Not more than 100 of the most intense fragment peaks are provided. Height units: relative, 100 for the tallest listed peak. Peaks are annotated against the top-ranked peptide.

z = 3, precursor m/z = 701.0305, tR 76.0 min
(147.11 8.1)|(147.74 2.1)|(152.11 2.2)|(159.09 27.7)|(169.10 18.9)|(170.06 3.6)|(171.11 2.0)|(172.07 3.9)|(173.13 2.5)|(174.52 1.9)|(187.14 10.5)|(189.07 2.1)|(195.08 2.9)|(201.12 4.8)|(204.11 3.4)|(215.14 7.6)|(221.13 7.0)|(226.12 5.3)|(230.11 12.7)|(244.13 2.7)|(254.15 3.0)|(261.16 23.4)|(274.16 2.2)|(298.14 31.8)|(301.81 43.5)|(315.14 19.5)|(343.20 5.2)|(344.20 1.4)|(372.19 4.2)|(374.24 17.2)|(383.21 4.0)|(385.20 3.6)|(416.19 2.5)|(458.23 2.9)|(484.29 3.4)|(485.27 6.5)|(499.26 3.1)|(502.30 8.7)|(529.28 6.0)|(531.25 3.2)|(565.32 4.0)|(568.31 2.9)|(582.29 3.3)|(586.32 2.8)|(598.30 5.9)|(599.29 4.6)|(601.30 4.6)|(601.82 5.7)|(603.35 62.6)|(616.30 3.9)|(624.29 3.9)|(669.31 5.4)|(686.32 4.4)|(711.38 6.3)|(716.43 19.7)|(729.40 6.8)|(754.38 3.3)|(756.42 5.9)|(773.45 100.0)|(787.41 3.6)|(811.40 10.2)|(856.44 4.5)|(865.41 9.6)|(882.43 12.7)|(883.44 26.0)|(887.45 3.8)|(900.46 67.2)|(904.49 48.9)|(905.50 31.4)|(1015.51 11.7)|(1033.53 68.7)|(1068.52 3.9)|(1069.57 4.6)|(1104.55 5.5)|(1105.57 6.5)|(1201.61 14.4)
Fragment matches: 147.11 [y1 +K], 261.16 [y2 +N], 374.24 [y3 +L], 502.30 [y4 +Q], 603.35 [y5 +T], 716.43 [y6 +I], 773.45 [y7 +G], 904.49 [y8 +M], 1033.53 [y9 +E], 1201.61 [y11 +PA], 215.14 [b2 +LT], 529.28 [b4 +WQ], 616.30 [b5 +S], 729.40 [b6 +I], 900.46 [b8 +GN], 244.13 [y2-NH3], 484.29 [y4-H2O], 485.27 [y4-NH3], 586.32 [y5-NH3], 756.42 [y7-NH3], 1015.51 [y9-H2O], 383.21 [b3-H2O], 598.30 [b5-H2O], 599.29 [b5-NH3], 711.38 [b6-H2O], 882.43 [b8-H2O], 883.44 [b8-NH3], 187.14 [a2], 169.10 [int(PA)], 171.11 [int(IG)], 172.07 [int(GN)], 173.13 [int(SI-CO)], 189.07 [int(MG)], 201.12 [int(SI)], 230.11 [int(TQ)], 298.14 [int(PAE)], 315.14 [int(WQ)], 343.20 [int(ITQ)], 372.19 [int(SIGN)], 416.19 [int(TWQ)], 159.09 [imm W]
Shortlist:
1. LTWQSIGNPAEMGITQLNK, probability 0.99
Molecular formula: C92H149N25O29S
Monoisotopic mass: 2100.0674 Da
Precursor error: +1.1 ppm
Share of listed intensity explained: 77%
Protein match: Uncharacterized protein (SMACR_05542, A0A8S9A1P9)
Species: Sordaria macrospora
Observed mass: 2100.070 Da
Residues the ladder does not order: L1-T2, W3-Q4, G7-N8, P9-A10

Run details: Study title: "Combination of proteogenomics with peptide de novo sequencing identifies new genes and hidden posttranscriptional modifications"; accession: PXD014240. Sample species: Sordaria macrospora. Sample conditions: strain: R19027 (wild type); genotype: wild type; genome: PRJNA391581; material: mycelium; time: 7 days; medium: BMM liquid medium; method: trypsin digestion, pH 8. The digest was prepared with trypsin.